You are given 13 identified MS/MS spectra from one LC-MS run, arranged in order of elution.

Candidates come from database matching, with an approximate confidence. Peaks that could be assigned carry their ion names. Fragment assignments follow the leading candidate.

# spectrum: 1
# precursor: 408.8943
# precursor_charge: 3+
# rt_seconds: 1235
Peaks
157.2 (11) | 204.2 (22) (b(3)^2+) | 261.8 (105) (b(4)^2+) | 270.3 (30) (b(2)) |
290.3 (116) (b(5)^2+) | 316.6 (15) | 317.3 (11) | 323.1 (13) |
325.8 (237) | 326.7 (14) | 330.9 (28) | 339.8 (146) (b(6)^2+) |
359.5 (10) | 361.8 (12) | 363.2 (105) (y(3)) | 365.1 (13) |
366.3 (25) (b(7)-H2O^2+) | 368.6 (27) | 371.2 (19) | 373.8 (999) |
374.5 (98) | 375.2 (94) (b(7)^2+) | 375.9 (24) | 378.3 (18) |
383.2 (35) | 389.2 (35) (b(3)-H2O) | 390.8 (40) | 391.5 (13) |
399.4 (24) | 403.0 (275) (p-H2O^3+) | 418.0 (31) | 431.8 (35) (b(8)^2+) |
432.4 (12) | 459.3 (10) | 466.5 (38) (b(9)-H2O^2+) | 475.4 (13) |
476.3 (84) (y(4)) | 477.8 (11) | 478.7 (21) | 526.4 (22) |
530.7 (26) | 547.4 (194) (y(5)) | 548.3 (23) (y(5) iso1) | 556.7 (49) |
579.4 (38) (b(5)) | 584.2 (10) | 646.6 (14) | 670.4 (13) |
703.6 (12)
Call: RLHDGVAISEK
How sure: 99%
Other possibilities: none
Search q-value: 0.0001

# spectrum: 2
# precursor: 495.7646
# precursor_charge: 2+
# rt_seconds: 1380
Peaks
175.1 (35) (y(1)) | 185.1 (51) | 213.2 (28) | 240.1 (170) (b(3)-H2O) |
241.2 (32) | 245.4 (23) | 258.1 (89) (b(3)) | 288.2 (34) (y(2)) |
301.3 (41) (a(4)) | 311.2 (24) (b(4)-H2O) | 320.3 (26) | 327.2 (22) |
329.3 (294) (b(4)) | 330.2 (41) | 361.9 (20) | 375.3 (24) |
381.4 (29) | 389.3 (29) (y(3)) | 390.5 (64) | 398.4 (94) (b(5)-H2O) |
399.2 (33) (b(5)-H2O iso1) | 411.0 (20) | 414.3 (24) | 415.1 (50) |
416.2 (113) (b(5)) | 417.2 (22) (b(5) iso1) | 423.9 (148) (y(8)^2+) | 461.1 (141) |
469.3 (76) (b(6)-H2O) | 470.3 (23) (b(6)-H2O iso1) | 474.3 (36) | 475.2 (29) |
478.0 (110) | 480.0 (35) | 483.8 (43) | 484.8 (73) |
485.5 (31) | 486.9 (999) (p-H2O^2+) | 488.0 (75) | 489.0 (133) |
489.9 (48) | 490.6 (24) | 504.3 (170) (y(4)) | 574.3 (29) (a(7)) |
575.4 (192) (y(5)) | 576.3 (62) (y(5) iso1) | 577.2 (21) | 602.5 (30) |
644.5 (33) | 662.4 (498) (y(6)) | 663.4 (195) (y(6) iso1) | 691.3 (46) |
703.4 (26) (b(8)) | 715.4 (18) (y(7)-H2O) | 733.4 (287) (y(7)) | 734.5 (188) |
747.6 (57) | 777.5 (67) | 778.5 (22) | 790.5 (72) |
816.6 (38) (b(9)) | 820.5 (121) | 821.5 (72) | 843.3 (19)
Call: GSIASADTLR
How sure: 99%
Other possibilities: none
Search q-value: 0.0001

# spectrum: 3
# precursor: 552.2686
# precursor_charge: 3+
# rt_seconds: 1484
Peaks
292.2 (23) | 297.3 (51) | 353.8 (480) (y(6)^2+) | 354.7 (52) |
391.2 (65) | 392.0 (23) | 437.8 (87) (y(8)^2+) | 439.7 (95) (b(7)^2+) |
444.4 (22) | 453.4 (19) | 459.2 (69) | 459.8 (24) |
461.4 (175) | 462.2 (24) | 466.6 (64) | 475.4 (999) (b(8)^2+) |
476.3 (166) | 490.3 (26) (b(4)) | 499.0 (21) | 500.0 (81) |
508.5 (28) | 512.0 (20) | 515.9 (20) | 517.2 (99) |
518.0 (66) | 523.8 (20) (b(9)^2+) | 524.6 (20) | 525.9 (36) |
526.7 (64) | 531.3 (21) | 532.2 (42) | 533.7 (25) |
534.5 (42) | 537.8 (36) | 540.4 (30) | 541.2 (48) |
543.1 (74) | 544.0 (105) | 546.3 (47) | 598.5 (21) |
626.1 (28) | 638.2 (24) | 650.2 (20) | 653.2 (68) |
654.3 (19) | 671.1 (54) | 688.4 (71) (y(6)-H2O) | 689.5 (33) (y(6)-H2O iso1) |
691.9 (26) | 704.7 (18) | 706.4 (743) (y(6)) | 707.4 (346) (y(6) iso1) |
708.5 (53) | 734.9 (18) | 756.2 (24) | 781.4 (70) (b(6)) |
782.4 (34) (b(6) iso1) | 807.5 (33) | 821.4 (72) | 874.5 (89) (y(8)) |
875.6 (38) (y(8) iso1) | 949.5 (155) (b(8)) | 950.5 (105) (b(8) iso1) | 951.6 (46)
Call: KTEMYQPAPGFTER
How sure: 99%
Other possibilities: none
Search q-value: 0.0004

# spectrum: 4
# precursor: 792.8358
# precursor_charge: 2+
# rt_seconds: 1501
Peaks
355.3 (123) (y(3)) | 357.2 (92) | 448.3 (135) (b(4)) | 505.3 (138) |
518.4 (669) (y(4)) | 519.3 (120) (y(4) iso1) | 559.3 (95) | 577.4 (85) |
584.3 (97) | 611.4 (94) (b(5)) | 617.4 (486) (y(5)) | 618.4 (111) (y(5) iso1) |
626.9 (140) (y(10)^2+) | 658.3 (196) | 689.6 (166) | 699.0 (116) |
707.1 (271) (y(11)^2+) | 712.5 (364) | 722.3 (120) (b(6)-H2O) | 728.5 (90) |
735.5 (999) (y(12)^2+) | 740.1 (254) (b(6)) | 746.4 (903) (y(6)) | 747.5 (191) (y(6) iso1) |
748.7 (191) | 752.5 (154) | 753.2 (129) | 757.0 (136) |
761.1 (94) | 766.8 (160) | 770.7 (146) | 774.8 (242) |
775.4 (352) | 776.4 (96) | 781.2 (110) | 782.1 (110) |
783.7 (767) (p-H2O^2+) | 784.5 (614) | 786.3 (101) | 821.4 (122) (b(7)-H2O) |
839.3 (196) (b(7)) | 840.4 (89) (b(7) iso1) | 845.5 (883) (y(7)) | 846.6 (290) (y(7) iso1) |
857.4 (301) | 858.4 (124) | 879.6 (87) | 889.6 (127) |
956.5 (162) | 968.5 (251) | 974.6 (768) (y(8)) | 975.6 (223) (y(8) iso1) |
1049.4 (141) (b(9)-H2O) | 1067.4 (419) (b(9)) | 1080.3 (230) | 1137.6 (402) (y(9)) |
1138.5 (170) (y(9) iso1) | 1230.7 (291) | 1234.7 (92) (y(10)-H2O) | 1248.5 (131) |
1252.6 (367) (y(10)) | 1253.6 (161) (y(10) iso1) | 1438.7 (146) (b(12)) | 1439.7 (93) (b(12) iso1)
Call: DGC[+57.0215]DYEVEVYAHK
How sure: 99%
Other possibilities: none
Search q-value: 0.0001

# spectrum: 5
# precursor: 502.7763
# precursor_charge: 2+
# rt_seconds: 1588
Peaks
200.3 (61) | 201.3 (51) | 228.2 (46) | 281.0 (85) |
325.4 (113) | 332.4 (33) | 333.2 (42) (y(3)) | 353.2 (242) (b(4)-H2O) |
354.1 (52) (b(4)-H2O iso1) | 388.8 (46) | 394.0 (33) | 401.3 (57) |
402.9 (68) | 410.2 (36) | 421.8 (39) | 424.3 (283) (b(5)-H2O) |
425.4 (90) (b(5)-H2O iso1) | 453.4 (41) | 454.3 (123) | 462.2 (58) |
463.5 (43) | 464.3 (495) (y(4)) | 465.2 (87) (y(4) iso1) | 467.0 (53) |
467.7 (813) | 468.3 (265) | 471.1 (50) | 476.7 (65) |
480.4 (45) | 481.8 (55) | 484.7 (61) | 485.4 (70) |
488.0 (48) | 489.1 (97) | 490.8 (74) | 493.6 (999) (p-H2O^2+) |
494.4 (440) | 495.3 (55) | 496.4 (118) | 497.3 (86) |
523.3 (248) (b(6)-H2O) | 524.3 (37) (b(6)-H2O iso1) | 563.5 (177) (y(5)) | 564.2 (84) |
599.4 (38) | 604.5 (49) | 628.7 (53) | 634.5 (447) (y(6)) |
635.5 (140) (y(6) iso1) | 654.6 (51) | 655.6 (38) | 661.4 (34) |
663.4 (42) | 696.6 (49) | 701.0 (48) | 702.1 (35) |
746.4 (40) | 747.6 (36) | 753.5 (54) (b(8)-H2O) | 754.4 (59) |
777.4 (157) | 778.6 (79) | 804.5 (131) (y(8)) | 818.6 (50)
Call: EAGLAVMVSK
How sure: 99%
Other possibilities: none
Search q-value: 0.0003

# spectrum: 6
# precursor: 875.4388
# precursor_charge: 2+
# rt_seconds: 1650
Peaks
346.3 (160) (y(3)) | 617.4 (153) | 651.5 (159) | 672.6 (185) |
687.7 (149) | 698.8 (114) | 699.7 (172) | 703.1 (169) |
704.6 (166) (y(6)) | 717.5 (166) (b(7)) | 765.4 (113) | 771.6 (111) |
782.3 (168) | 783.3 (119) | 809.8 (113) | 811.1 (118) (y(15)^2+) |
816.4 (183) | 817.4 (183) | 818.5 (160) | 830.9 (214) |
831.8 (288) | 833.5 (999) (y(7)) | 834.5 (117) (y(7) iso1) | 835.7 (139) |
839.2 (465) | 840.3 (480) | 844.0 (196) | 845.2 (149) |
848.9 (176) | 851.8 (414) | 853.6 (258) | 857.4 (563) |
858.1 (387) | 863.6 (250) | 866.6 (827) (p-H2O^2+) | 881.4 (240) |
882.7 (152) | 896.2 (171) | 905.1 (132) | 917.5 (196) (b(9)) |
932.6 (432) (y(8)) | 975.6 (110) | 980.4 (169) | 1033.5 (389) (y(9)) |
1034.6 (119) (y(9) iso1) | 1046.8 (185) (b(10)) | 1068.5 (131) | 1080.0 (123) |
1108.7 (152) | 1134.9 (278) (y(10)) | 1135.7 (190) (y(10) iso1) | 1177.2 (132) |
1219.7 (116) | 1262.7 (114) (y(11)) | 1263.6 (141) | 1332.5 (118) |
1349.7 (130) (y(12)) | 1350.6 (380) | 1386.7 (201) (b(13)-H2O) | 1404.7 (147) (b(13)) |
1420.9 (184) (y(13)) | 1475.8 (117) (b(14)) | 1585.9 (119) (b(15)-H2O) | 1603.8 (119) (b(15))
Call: ESLASQTTVEMNIAQK
How sure: 99%
Other possibilities: none
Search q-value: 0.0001

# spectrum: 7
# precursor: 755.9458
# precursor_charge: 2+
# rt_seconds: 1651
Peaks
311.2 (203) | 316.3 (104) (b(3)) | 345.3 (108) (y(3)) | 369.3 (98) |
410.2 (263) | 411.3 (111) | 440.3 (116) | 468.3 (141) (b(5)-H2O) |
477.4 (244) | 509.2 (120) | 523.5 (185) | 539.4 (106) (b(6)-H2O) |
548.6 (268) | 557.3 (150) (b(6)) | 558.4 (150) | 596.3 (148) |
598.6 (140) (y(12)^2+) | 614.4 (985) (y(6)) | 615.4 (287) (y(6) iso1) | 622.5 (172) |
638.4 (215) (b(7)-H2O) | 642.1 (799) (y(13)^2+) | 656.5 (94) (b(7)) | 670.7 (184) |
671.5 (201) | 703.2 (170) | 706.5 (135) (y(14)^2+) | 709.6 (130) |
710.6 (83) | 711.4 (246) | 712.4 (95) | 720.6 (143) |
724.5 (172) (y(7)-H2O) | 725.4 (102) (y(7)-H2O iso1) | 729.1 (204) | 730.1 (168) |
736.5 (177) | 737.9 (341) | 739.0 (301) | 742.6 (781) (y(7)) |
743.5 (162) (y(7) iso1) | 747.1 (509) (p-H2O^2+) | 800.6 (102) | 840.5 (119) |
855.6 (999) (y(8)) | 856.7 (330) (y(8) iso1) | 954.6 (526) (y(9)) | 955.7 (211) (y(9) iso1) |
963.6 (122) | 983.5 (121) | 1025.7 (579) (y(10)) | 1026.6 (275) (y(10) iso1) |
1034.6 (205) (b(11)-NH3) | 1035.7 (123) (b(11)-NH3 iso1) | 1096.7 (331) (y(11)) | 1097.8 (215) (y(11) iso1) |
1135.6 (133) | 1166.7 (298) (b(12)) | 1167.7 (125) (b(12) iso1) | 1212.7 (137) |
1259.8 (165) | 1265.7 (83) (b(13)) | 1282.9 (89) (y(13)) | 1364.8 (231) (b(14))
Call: VESVAAVLKPGDVVK
How sure: 99%
Other possibilities: none
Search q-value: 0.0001

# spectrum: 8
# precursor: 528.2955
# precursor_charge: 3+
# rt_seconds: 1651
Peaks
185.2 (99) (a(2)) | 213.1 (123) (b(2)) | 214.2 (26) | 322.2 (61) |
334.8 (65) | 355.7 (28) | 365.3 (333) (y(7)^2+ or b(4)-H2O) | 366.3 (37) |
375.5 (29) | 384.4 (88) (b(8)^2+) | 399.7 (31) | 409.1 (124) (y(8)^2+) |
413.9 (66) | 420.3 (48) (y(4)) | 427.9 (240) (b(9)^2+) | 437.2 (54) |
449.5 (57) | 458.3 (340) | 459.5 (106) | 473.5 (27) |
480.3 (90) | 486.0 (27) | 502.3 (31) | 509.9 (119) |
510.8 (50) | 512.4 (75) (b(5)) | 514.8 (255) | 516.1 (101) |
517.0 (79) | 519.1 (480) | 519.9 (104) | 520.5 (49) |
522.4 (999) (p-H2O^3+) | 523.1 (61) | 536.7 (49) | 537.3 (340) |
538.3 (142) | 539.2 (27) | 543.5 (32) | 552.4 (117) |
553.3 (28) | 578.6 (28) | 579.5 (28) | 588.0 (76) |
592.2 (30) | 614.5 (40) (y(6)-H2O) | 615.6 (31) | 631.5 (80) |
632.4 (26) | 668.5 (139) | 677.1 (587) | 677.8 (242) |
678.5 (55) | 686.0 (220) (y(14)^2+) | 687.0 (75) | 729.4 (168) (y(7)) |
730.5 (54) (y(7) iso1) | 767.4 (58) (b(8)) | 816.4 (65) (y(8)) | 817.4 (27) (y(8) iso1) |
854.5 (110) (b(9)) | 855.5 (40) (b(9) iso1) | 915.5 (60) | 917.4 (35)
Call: VIAVEPTGSPVLSEGK
How sure: 90%
Other possibilities: none
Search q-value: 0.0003

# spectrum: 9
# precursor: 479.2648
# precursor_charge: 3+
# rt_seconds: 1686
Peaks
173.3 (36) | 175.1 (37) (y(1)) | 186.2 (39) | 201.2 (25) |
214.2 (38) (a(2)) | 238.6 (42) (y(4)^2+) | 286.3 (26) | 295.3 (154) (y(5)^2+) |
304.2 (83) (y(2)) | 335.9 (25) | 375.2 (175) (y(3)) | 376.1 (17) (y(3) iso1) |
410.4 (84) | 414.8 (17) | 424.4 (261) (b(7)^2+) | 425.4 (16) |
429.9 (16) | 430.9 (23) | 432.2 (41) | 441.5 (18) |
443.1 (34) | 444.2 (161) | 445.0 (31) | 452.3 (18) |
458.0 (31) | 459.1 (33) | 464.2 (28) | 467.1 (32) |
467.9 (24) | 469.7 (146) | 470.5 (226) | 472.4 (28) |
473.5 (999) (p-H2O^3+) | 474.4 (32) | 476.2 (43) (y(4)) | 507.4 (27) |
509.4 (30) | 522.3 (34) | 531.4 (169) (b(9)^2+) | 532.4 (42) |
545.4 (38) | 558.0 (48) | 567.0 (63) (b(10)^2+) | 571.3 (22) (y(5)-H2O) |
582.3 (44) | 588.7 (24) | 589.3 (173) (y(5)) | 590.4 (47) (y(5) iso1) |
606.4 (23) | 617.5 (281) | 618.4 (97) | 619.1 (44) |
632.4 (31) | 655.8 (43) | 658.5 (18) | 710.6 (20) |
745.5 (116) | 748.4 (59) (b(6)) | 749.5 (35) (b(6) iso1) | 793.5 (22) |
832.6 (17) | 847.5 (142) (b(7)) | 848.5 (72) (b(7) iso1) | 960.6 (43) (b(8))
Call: LKVEDYVLTAER
How sure: 99%
Other possibilities: none
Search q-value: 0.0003

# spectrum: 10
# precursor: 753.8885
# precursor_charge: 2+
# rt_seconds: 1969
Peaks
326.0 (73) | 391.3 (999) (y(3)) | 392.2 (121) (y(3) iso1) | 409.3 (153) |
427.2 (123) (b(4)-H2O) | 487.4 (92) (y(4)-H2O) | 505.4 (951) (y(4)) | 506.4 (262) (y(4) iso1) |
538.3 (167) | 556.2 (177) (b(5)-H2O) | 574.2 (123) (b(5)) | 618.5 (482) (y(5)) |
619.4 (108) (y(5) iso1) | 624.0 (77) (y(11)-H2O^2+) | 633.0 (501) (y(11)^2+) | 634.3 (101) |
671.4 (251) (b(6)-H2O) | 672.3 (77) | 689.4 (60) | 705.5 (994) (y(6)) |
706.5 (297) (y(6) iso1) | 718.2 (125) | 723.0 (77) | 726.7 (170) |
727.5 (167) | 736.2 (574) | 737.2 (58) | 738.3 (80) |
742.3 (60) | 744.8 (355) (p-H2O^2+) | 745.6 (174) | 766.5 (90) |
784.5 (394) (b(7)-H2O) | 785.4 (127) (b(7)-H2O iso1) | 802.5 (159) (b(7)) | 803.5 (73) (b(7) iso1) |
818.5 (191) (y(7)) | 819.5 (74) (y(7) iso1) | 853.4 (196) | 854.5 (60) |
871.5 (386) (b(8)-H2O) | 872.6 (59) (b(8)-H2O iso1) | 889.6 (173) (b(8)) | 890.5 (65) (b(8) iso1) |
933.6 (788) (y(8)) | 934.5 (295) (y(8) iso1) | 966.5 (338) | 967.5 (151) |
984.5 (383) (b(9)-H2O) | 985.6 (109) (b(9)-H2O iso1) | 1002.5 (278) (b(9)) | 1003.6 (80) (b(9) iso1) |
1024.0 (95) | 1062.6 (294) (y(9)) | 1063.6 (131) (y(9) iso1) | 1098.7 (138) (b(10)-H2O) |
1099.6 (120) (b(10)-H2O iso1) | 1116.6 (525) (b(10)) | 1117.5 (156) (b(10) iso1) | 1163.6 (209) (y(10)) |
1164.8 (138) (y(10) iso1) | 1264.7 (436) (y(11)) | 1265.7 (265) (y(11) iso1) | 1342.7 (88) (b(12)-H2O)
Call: EITTEDLSLNPFK
How sure: 99%
Other possibilities: none
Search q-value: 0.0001

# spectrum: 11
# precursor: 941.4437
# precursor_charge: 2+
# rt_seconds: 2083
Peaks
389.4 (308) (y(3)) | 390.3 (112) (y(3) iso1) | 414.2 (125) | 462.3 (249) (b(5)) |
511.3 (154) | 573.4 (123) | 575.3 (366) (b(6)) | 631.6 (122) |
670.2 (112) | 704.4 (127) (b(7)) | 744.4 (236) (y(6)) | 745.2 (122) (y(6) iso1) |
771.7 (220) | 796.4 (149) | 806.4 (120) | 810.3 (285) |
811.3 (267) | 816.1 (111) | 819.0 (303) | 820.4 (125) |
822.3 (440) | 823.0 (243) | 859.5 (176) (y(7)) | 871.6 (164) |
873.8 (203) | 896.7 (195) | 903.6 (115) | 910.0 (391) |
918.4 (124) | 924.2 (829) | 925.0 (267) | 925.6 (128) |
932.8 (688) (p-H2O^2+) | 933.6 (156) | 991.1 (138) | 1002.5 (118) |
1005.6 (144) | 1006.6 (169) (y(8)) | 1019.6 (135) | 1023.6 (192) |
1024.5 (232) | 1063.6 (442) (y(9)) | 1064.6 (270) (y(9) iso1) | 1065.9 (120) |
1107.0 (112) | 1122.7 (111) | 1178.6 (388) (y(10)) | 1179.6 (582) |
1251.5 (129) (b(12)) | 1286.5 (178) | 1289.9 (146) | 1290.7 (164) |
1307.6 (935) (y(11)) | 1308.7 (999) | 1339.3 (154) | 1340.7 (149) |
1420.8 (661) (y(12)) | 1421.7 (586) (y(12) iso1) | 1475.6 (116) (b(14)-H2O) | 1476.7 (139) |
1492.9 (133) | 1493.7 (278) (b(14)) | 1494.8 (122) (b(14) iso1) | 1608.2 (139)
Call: DM[+15.9949]AGALEDGFDIEIIEK
How sure: 99%
Other possibilities: none
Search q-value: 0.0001

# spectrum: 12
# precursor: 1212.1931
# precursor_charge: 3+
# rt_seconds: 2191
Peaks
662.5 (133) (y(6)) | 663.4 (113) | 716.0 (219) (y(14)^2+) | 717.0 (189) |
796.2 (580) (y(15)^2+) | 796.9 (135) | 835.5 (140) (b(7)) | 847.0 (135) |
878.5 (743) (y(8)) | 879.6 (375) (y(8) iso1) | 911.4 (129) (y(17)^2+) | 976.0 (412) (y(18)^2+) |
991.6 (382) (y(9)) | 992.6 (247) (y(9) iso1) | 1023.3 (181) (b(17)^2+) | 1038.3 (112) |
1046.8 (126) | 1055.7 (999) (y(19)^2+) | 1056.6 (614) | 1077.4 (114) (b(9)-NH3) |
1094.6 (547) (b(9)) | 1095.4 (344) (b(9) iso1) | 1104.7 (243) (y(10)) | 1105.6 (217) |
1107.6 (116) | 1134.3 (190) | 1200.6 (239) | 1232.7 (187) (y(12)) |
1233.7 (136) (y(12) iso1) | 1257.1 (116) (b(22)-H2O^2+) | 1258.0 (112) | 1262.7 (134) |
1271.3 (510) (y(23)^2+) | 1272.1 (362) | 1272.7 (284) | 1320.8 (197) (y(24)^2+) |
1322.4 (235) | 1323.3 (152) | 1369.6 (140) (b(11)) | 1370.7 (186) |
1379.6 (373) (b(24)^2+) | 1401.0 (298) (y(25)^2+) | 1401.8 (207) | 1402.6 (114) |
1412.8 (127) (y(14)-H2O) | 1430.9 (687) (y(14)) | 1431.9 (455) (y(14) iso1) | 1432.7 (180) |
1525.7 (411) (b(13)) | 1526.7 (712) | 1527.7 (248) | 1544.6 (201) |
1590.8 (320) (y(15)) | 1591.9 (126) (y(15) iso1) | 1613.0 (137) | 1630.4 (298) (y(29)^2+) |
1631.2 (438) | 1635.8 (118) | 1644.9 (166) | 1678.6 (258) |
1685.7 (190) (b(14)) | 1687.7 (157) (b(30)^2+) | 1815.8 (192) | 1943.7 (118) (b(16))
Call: YVINTDEC[+57.0215]VDC[+57.0215]GVC[+57.0215]EETC[+57.0215]PTGAIISELEASSR
How sure: 99%
Other possibilities: none
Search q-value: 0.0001

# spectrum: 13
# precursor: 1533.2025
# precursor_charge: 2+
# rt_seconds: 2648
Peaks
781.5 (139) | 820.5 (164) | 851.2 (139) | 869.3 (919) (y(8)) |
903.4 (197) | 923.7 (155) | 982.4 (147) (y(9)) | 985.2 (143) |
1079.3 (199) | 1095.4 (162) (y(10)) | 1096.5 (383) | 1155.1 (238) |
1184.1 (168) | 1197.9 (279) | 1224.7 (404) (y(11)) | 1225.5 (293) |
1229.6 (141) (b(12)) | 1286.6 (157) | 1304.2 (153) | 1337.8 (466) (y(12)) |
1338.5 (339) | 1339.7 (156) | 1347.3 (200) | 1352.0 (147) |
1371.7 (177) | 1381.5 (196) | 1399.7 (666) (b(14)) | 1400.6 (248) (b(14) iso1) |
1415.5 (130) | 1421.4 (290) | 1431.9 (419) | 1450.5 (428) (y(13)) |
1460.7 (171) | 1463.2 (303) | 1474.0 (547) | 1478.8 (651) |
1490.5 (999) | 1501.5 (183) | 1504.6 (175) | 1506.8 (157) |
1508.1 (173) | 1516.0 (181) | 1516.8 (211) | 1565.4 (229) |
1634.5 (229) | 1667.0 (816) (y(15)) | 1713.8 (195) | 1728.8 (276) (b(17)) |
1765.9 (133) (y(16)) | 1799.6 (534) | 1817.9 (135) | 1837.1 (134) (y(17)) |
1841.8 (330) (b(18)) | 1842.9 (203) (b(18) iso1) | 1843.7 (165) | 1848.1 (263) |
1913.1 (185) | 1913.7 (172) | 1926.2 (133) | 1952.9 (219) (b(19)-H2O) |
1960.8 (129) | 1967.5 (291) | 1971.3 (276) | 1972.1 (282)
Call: VAVSAEGDDEQQAVDTLIELIDSGFGEEE
How sure: 90%
Other possibilities: none
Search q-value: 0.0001

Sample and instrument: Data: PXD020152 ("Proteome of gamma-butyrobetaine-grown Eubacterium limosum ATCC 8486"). Organism(s): Eubacterium limosum. Conditions of this sample: strain: ATCC 8486; genome: CP019962.1; material: cells; treatment: gamma-butyrobetaine as growth substrate; dose: 50 mM; medium: defined anaerobic low salt medium. The peptides come from proteins digested with trypsin. Instrument | Orbitrap Fusion. Fragment tolerance: 0.5 m/z.